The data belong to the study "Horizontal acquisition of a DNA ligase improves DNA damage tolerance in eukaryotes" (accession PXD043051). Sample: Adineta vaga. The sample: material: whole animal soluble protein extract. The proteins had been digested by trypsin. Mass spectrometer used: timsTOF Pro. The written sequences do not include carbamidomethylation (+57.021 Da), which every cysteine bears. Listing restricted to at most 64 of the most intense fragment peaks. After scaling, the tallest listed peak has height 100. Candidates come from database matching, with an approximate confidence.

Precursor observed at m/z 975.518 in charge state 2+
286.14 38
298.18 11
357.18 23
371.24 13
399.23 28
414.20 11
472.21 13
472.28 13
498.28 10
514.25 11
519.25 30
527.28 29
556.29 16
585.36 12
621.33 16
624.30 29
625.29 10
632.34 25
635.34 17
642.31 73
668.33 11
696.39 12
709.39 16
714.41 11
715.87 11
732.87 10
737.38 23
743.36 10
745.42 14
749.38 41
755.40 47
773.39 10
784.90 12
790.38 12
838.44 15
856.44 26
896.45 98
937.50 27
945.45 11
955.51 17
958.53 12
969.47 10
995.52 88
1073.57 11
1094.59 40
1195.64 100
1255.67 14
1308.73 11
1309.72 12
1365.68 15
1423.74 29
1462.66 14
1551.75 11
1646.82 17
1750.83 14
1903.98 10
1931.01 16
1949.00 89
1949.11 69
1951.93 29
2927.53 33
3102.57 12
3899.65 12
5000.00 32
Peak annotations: 472.28 y4; 635.34 y5 +Y; 749.38 y6 +N; 896.45 y7 +F; 995.52 y8 +V; 1094.59 y9 +V; 1195.64 y10 +T; 1308.73 y11 +I; 1423.74 y12 +D; 286.14 b3 +GLD; 399.23 b4 +I; 527.28 b5 +Q; 642.31 b6 +D; 755.40 b7 +I; 856.44 b8 +T; 955.51 b9 +V; 624.30 b6-H2O; 625.29 b6-NH3; 737.38 b7-H2O; 838.44 b8-H2O; 937.50 b9-H2O; 357.18 DIQ internal; 472.21 DIQD internal
Sequences that fit:
1. GLDIQDITVVFNYDLPK - low, 50%
2. GIDIQDITVVFNYDLPK - low, 50%
These differ only by I and L, which have the same mass.
Precursor neutral mass: 1949.021 Da